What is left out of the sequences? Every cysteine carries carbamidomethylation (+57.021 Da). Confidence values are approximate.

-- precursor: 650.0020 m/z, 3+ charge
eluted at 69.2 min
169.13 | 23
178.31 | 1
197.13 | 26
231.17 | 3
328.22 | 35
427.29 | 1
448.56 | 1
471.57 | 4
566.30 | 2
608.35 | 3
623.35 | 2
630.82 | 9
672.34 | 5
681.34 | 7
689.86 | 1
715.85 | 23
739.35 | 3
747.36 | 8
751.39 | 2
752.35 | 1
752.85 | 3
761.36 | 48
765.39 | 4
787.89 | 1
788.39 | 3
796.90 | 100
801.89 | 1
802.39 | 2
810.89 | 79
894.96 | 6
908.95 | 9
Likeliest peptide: RFVGQGGARMAETCVPVL, probable
Modifications: only the fixed ones; Monoisotopic mass: 1946.9819 Da; Precursor mass error: +1.2 ppm; Intensity explained: 61%; Cleavages seen: 7 of 17; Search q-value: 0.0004; Species: Homo sapiens; Stretches of unproven order: R1-A11
Matched peaks: 169.13 [internal VP-CO] | 197.13 [internal VP] | 231.17 [y2] | 328.22 [y3] | 427.29 [y4] | 566.30 [b11^2+] | 630.82 [b12^2+] | 672.34 [b13-H2O^2+] | 681.34 [b13^2+] | 752.35 [b14-H2O^2+] | 752.85 [b14-NH3^2+] | 761.36 [b14^2+] | 801.89 [b15-H2O^2+] | 802.39 [b15-NH3^2+] | 810.89 [b15^2+] | 908.95 [b17^2+]

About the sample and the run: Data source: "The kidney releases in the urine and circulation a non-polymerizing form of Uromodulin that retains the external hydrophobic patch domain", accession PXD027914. This sample is of Homo sapiens origin. Sample details: method: Orbitrap Fusion Lumos, chymotrypsin digest, EThcD. Proteins were proteolysed with chymotrypsin. Ion dissociation was performed by HCD.